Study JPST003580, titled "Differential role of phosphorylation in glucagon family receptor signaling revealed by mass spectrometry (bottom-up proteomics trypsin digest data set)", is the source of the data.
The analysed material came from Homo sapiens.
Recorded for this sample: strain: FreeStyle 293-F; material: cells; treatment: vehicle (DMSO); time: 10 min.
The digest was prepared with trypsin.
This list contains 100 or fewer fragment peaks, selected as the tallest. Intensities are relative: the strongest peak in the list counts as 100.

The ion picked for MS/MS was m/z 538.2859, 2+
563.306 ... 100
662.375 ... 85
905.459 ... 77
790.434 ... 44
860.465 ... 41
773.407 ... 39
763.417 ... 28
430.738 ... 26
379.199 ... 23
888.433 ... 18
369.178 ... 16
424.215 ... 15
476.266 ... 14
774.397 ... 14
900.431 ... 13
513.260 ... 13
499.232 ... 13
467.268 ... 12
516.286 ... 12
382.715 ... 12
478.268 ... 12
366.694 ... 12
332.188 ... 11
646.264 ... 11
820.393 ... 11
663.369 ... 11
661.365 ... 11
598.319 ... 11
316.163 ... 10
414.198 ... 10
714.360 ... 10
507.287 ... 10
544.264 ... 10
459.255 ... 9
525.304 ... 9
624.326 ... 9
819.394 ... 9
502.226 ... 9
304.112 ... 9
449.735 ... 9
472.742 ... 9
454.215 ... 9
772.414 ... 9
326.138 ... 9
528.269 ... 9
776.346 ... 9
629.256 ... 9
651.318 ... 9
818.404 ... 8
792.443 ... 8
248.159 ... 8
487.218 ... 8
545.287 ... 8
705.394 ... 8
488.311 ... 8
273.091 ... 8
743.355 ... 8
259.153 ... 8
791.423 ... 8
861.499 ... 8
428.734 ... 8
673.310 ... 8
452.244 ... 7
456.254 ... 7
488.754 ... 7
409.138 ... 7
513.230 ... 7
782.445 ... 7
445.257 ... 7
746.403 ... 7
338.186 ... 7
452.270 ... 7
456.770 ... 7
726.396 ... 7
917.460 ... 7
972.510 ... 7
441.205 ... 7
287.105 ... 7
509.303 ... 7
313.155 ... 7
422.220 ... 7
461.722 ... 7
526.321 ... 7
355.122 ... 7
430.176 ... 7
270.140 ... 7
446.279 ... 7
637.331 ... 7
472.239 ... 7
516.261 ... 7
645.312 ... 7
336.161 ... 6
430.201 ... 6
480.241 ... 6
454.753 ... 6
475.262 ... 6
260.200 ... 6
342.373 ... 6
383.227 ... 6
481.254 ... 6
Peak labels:
- 563.306: y5
- 662.375: y6
- 905.459: y8
- 790.434: y7
- 773.407: y7-NH3
- 888.433: y8-NH3
- 476.266: y4
- 513.260: b4
- 414.198: b3
- 772.414: y7-H2O
- 545.287: y5-H2O
- 260.200: y2
Likeliest peptide: (+57.02)-LDQVSSEIK, 85%
Calculated monoisotopic mass: 1074.5557 Da
Matched intensity: 34%
Backbone bonds with an ion: 6 of 8
Source protein: Very-long-chain 3-oxoacyl-CoA reductase (HSD17B12, Q53GQ0)
Taxon: Homo sapiens
Precursor neutral mass: 1074.557 Da
Residues whose order the peaks leave open: S6-E7, I8-K9